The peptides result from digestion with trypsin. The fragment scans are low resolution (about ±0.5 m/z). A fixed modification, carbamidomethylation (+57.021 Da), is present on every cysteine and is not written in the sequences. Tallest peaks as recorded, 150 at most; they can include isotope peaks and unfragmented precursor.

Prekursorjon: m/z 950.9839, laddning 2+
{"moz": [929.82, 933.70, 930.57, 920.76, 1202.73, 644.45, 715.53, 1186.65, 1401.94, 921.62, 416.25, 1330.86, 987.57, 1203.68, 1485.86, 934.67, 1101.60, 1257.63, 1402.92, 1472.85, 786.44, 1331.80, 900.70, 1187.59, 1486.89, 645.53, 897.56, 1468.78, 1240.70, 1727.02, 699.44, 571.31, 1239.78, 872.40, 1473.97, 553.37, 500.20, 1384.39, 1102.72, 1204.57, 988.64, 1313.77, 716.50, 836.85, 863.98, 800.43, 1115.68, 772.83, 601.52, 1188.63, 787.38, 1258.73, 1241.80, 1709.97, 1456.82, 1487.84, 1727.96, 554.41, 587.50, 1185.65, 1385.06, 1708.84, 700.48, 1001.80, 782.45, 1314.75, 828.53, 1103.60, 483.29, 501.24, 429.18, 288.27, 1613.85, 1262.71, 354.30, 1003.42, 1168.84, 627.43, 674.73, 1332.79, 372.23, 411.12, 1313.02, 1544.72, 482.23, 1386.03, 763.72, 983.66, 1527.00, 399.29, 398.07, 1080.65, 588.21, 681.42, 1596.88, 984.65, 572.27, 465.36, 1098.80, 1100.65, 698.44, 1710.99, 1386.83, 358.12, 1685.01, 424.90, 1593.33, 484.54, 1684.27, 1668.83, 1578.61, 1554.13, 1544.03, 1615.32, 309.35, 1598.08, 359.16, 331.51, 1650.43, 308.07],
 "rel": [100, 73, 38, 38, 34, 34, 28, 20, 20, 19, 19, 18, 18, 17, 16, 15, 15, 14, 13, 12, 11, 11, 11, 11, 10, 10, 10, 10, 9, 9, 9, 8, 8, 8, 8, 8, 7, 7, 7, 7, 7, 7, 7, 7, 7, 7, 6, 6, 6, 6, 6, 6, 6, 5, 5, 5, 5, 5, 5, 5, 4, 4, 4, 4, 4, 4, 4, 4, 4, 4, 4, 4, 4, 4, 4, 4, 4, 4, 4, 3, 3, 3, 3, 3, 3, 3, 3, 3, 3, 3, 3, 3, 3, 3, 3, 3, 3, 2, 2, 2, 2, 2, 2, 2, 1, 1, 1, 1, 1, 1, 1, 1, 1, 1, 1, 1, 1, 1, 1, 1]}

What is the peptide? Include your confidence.
1. SAAQAAAQTNSNAAGK(carb)QLR 0.90

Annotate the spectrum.
288.27 (y2); 399.29 (y3-NH3); 416.25 (y3); 429.18 (b5); 482.23 (b6-H2O); 483.29 (b6-NH3); 500.20 (b6); 553.37 (b7-H2O); 571.31 (b7); 572.27 (b7 M+1); 587.50 (y4); 627.43 (y5-NH3); 644.45 (y5); 645.53 (y5 M+1); 681.42 (b8-H2O); 698.44 (y6-NH3); 699.44 (b8); 700.48 (b8 M+1); 715.53 (y6); 716.50 (y6 M+1); 782.45 (b9-H2O); 786.44 (y7); 787.38 (y7 M+1); 800.43 (b9); 872.40 (y17++); 897.56 (b10-NH3); 900.70 (y8); 983.66 (b11-H2O); 987.57 (y9); 988.64 (y9 M+1); 1101.60 (y10); 1102.72 (y10 M+1); 1115.68 (b12); 1185.65 (y11-NH3); 1186.65 (b13); 1187.59 (b13 M+1); 1202.73 (y11); 1203.68 (y11 M+1); 1239.78 (b14-H2O); 1240.70 (b14-NH3); 1241.80 (b14-NH3 M+1); 1257.63 (b14); 1258.73 (b14 M+1); 1313.77 (y12-NH3); 1330.86 (y12); 1331.80 (y12 M+1); 1401.94 (y13); 1402.92 (y13 M+1); 1468.78 (b16-NH3); 1472.85 (y14); 1473.97 (y14 M+1); 1485.86 (b16); 1486.89 (b16 M+1); 1596.88 (b17-NH3); 1598.08 (b17-NH3 M+1); 1613.85 (b17); 1708.84 (b18-H2O); 1709.97 (b18-NH3); 1710.99 (b18-NH3 M+1); 1727.02 (b18); 1727.96 (b18 M+1)